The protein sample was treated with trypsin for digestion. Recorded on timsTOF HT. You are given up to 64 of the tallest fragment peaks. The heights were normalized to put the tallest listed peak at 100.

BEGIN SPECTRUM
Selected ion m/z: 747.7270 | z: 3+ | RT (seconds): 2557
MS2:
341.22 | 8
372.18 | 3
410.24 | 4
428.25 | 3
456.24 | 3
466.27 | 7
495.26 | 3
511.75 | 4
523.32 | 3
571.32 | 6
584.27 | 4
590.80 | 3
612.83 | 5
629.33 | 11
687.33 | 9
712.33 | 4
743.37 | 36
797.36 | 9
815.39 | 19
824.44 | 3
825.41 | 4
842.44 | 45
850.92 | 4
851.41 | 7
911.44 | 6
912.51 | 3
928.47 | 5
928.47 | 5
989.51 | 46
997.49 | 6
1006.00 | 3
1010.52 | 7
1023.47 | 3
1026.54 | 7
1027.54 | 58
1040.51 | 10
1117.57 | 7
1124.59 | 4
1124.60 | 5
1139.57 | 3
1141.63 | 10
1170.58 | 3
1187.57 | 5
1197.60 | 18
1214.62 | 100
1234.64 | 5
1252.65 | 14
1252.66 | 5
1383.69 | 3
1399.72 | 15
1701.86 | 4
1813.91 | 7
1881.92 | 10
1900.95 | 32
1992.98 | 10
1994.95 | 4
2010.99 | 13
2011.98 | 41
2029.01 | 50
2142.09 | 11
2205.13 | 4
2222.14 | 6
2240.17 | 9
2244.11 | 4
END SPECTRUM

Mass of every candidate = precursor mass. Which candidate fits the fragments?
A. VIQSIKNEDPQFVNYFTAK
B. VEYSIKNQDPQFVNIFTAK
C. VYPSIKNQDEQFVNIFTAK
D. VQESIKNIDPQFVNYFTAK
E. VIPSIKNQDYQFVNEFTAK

VIQSIKNEDPQFVNYFTAK, candidate A. Matching b and y ions: 21 for A, 2 for B, 2 for C, 15 for D and 3 for E.

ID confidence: very high, 99%
Fragment annotation: b3 (341.22), y6^2 (372.18), b4-H2O (410.24), b4 (428.25), y4 (466.27), y8^2 (495.26), b5-H2O (523.32), y5 (629.33), y6 (743.37), y7-H2O (824.44), y7-NH3 (825.41), y7 (842.44), y14^2 (850.92), y14^2 iso1 (851.41), b8 (912.51), y8 (989.51), y17-H2O^2 (1006.00), b9-NH3 (1010.52), b9 (1027.54), y9 (1117.57), b10 (1124.59), y10-NH3 (1197.60), y10 (1214.62), b11-H2O (1234.64), b11 (1252.65), b12 (1399.72), y15 (1813.91), y16 (1900.95), y17-H2O (2010.99), y17-NH3 (2011.98), y17 (2029.01), y18 (2142.09)